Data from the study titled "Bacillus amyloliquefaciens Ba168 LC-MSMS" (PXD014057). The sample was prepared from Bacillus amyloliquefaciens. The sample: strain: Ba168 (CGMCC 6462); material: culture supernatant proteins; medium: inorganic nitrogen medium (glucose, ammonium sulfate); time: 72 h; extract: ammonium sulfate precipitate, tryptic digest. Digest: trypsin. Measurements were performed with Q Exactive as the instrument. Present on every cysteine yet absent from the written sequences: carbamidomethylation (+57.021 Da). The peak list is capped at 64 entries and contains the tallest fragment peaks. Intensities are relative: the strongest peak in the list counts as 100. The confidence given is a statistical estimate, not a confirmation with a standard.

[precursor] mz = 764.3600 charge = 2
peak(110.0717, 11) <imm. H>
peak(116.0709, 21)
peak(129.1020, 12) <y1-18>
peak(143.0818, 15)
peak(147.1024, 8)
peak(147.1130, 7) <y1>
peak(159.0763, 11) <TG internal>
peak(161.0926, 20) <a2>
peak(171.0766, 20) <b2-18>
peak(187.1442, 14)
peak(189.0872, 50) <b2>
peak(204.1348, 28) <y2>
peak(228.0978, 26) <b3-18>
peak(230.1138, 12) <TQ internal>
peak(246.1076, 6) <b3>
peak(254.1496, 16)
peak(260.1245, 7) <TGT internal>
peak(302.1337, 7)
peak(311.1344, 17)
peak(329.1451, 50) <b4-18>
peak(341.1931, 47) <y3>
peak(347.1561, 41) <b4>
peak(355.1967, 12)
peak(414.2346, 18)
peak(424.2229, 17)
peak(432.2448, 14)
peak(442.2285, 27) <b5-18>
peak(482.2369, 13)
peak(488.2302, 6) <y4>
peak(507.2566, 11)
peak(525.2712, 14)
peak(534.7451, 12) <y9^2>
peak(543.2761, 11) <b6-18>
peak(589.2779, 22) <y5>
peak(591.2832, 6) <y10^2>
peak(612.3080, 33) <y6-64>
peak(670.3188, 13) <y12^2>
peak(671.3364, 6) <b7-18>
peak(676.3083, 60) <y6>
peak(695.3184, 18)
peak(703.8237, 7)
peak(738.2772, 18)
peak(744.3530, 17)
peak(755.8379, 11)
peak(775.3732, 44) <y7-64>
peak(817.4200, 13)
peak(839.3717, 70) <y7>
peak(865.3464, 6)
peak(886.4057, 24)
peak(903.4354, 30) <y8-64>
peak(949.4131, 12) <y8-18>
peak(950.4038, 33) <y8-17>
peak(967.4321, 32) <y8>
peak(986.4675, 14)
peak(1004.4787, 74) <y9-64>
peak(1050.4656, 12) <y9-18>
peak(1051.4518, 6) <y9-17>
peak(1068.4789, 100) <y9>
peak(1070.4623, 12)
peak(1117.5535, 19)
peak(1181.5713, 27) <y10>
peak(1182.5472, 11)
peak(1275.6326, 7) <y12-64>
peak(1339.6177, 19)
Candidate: STGTLTQYSTM[+15.9949]HGK (confidence 99%)
PTMs: oxidation on M11; Elemental formula: C63H102N18O24S; Bond coverage: 12 of 13; Protein's organism: Bacillus amyloliquefaciens; Residues whose order the peaks leave open: S1-T2